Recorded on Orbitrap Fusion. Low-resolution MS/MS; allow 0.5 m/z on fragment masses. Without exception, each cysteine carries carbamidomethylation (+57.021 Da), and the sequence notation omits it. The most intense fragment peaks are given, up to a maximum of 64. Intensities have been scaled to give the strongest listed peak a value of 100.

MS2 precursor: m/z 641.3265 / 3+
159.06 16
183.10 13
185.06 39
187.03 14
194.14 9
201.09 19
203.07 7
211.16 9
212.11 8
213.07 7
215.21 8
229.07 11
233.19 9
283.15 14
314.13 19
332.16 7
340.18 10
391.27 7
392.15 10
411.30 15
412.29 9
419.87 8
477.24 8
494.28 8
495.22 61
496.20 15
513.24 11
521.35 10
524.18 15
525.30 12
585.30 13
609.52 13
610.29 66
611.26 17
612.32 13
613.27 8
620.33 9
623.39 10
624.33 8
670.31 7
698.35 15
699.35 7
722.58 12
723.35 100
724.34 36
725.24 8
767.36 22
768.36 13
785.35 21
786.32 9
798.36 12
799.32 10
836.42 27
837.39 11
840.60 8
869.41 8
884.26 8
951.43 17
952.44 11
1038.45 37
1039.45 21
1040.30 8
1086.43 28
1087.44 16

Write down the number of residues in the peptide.
It contains 16 residues.

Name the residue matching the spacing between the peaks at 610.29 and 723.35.
gap=113.06; residue=leucine or isoleucine (L/I); residue mass=113.08

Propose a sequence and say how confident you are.
GK[+8.0142]EDFLSVSDIIDYFR[+10.0083] - 0.99

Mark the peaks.
185.06 is y1, 194.14 is b2, 314.13 is y2-H2O, 332.16 is y2, 495.22 is y3, 496.20 is y3 iso1, 585.30 is b5, 610.29 is y4, 611.26 is y4 iso1, 670.31 is a6, 698.35 is b6, 699.35 is b6 iso1, 723.35 is y5, 724.34 is y5 iso1, 767.36 is b7-H2O, 785.35 is b7, 786.32 is b7 iso1, 836.42 is y6, 837.39 is y6 iso1, 869.41 is b15++, 951.43 is y7, 952.44 is y7 iso1, 1038.45 is y8, 1039.45 is y8 iso1, 1086.43 is b10, 1087.44 is b10 iso1

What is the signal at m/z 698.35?
m/z: 698.35 | Ion: b6 | Description: the first 6 residues (GKEDFL), charge 1+

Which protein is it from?
Lymphocyte cytosolic protein 2 (LCP2, Q13094), residues 491 to 506.

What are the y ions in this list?
y1, y2, y3, y4, y5, y6, y7 and y8.

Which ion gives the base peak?
mz=723.35; ion=y5; description=the last 5 residues (IDYFR), charge 1+